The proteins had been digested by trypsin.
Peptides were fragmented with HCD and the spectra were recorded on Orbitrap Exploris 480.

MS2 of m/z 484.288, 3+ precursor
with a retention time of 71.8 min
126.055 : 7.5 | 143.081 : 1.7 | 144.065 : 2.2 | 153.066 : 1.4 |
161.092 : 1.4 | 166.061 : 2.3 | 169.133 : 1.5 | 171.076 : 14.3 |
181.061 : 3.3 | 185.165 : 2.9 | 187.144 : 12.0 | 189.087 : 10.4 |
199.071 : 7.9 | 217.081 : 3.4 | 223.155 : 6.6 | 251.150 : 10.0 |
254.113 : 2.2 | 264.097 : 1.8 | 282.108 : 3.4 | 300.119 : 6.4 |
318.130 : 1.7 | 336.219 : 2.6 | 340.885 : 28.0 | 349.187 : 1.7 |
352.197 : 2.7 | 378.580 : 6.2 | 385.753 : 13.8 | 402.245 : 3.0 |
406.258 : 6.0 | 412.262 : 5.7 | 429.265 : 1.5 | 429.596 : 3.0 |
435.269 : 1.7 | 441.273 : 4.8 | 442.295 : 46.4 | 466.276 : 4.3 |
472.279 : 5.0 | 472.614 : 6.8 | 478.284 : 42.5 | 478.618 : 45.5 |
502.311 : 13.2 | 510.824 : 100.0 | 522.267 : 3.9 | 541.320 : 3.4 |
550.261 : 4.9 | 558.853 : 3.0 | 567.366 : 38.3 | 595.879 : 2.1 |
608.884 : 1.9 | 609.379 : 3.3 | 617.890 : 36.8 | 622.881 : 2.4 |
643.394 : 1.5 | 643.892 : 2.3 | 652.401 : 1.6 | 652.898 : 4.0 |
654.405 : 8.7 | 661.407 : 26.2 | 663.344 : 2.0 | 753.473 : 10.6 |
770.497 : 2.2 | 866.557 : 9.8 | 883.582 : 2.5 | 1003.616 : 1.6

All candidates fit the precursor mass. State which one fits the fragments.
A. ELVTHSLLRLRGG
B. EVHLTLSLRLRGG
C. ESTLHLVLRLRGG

C: ESTLHLVLRLRGG. Match counts for b and y ions: 3 for A, 3 for B and 12 for C.

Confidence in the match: confident
Peak identities: 189.087: a2, 199.071: b2-H2O, 217.081: b2, 223.155: int(LH-CO), 251.150: int(LH), 300.119: b3-H2O, 318.130: b3, 336.219: y6^2, 352.197: int(TLH), 378.580: y10^3, 385.753: y7^2, 402.245: y4, 412.262: y11^3, 441.273: y12^3, 442.295: y8^2, 478.284: prec-H2O^3, 478.618: prec-H2O^3 13C, 502.311: y9-NH3^2, 510.824: y9^2, 541.320: y5-NH3, 550.261: b5-H2O, 558.853: y10-NH3^2, 567.366: y10^2, 608.884: y11-H2O^2, 609.379: y11-NH3^2, 617.890: y11^2, 652.401: y12-H2O^2, 652.898: y12-NH3^2, 654.405: y6-NH3, 661.407: y12^2, 663.344: b6-H2O, 753.473: y7-NH3, 770.497: y7, 866.557: y8-NH3, 883.582: y8, 1003.616: y9-NH3